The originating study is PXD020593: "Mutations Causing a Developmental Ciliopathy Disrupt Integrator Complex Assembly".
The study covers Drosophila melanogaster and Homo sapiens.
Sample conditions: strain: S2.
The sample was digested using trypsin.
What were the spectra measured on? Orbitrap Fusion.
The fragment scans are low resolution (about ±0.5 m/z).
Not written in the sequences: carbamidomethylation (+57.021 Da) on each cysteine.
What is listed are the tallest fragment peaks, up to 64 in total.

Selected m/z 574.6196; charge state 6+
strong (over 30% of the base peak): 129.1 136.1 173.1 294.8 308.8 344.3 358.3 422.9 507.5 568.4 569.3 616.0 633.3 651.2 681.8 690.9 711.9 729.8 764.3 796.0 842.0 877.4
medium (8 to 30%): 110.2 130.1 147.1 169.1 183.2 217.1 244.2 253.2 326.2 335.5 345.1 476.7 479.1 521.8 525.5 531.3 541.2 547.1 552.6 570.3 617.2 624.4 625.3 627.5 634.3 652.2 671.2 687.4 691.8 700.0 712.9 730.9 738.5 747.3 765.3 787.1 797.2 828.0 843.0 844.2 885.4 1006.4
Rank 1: AGGENNQEKPKPTAPYVAPIDQSANHTQHTNK
Certainty: 0.90
PTMs: none
Elemental formula: C146H228N46O51
Theoretical neutral mass: 3441.6662 Da
Precursor mass error: +2.3 ppm
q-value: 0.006
Protein: Nuclear pore complex protein Nup153 (Nup153, Q9VXE6)
Precursor neutral mass: 3441.674 Da
Order taken from the database: A1-G2, G3-Q7, E8-K11, P12-A14, P15-Y16, V17-A18, S23-T27, Q28-N31
Annotation:
* 129.1 = b2+
* 842.0 = b16++
* 764.3 = y21+++
* 569.3 = y10++
* 690.9 = y12++
* 796.0 = y14++
* 136.1 = Y immonium
* 633.3 = y11++
* 711.9 = b14++
* 110.2 = H immonium
* 147.1 = y1+
* 627.5 = y5+
* 747.3 = y13++
* 671.2 = b7+